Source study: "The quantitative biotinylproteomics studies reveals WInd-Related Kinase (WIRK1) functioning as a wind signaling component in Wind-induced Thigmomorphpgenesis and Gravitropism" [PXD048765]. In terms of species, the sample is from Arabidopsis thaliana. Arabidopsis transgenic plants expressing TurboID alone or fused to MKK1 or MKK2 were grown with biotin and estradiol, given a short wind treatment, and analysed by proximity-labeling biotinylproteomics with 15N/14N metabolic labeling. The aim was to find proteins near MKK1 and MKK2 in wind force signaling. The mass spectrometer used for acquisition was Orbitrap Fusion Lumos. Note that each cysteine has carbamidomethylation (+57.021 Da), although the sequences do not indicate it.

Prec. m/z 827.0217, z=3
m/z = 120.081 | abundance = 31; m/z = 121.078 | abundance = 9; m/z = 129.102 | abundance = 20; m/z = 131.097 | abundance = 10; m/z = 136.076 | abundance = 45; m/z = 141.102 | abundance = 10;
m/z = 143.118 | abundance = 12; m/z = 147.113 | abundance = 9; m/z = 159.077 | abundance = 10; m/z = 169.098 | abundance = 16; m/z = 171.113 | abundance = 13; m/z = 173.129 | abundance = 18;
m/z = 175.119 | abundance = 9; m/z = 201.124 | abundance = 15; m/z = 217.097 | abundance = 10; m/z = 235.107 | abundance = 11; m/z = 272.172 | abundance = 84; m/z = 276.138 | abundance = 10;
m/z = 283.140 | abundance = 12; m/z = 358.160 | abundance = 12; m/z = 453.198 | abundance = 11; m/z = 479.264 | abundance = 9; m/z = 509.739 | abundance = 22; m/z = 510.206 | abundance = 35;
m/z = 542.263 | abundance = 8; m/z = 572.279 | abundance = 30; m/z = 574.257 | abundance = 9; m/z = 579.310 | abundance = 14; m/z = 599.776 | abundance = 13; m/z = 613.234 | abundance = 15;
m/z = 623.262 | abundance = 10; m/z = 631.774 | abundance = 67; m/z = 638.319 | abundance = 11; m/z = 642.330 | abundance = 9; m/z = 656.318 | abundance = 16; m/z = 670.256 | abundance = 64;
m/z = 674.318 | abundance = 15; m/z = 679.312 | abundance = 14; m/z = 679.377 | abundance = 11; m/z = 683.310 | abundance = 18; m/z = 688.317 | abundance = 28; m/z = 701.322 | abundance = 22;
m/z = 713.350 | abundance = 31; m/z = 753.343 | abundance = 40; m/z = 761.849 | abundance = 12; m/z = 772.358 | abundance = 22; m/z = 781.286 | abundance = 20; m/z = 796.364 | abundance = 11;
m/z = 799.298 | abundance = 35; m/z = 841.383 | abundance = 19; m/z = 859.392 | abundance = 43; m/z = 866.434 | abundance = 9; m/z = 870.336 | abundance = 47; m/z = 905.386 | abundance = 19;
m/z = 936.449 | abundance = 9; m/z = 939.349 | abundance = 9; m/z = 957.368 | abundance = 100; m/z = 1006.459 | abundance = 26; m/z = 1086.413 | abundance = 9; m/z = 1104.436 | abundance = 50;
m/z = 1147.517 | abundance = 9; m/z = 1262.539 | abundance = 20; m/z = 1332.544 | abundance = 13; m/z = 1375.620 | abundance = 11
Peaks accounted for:
175.12: y1 +R
272.17: y2 +P
613.23: y5 +SSS(ph)
670.26: y6 +G
799.30: y7 +E
870.34: y8 +A
957.37: y9 +S
1104.44: y10 +F
1332.54: y12 +DL
276.14: b2 +M(ox)K
510.21: b4 +SM(ox)
905.39: b8
453.20: b8++
509.74: b9++ +L
1147.52: b10 +E
574.26: b10++
1262.54: b11 +D
631.77: b11++
1375.62: b12 +L
688.32: b12++
761.85: b13++ +F
572.28: y6-H3PO4
701.32: y7-H3PO4
781.29: y7-H2O
772.36: y8-H3PO4
859.39: y9-H3PO4
939.35: y9-H2O
1006.46: y10-H3PO4
936.45: y18-H3PO4++
841.38: b8-CH4SO
623.26: b11-NH3++
679.31: b12-H2O++
753.34: b13-NH3++
796.36: b14-H2O++
159.08: int(SA)
217.10: int(FS-H2O)
235.11: int(FS)
358.16: int(LED)
638.32: int(PPSNLE)
120.08: immonium F
Sequence: M(ox)KSM(ox)PPSNLEDLFSAEGSSS(ph)PR - 0.85 or M(ox)KSM(ox)PPSNLEDLFSAEGSS(ph)SPR - 0.05 or M(ox)KSM(ox)PPSNLEDLFSAEGS(ph)SSPR - 0.05
Positional isomers that this scan does not fully resolve.
Modified residues: oxidation on M1, oxidation on M4 and phosphorylation on S20
Monoisotopic mass: 2478.0444 Da
Error: -0.5 ppm
Bonds covered: 14 of 21
From protein: Zinc finger CCCH domain-containing protein 30 (At2g41900, P93755)
Protein positions: 477-498
Neutral mass: 2478.043 Da
Residues whose order the peaks leave open: M1-K2, S3-M4, P5-N8, S18-S20